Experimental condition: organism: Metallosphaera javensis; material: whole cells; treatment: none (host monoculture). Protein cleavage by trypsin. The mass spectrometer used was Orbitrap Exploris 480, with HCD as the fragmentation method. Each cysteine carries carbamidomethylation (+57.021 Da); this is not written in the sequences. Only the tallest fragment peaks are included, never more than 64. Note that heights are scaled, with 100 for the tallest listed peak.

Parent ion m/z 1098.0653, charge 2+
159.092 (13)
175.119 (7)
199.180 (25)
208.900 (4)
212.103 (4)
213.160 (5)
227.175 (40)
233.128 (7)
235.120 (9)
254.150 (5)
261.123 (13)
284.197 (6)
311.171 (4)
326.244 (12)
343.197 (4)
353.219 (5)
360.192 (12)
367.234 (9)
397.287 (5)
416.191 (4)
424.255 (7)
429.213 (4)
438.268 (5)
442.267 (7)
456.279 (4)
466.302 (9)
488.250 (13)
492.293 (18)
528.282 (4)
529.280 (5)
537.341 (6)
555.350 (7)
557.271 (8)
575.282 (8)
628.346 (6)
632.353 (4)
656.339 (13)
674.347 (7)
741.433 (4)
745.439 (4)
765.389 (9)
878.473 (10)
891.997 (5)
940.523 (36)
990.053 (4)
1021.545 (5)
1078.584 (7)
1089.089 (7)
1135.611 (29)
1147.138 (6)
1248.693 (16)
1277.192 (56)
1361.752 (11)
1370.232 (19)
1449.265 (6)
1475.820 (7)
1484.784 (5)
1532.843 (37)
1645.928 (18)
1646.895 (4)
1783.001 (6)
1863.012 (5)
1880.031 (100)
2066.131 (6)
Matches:
* SFESATATSAIDIALWDLVGK, probability 0.60
* other, probability 0.40
Neutral mass: 2194.116 Da
Explained peaks: 159.092 = immonium W; 1484.784 = y14-NH3
Further peaks fit a co-eluting peptide: ILVASAWPYVQSVPHLGNLIGSILSADVFAR, charge 3, m/z 1098.61; its peaks: 175.119 = y1; 227.175 = b2; 326.244 = b3; 492.293 = y4; 555.350 = b6; 741.433 = b7; 765.389 = y7; 878.473 = y8; 1078.584 = y10; 1135.611 = y11; 1248.693 = y12; 1475.820 = y14; 1532.843 = y15; 1645.928 = y16; 1880.031 = y18; 2066.131 = y20